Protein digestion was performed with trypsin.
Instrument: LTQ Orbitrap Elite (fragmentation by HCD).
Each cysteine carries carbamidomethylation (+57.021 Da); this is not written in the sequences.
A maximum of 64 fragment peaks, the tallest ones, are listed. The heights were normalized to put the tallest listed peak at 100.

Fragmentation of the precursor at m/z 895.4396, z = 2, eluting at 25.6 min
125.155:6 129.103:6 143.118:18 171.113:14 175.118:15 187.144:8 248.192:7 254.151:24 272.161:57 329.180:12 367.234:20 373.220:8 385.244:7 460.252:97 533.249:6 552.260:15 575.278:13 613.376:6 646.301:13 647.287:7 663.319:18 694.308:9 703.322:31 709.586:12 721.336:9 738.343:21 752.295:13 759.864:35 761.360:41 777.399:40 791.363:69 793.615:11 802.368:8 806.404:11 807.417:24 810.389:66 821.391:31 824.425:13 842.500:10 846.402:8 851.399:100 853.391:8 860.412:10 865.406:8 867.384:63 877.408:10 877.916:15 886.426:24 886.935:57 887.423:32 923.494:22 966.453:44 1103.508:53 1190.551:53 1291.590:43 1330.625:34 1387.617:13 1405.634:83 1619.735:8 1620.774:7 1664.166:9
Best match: GITINTSHVEYDTPSR (prob. 99%)
Molecular formula: C76H120N22O28 | Error: +0.2 ppm | Backbone bonds with an ion: 12 of 15 | Order taken from the database: G1-I2, T13-S15
Marked peaks: 143.118 is a2 | 171.113 is b2 | 175.118 is y1 | 254.151 is b3-H2O | 272.161 is b3 | 329.180 is internal TIN | 367.234 is b4-H2O | 385.244 is b4 | 460.252 is y4 | 552.260 is y9²⁺ | 575.278 is y5 | 646.301 is y11²⁺ | 703.322 is y12²⁺ | 738.343 is y6 | 759.864 is y13²⁺ | 810.389 is y14²⁺ | 824.425 is b8 | 867.384 is y7 | 886.426 is parent-H2O²⁺ | 923.494 is b9 | 966.453 is y8 | 1103.508 is y9 | 1190.551 is y10 | 1291.590 is y11 | 1330.625 is b12 | 1387.617 is y12-H2O | 1405.634 is y12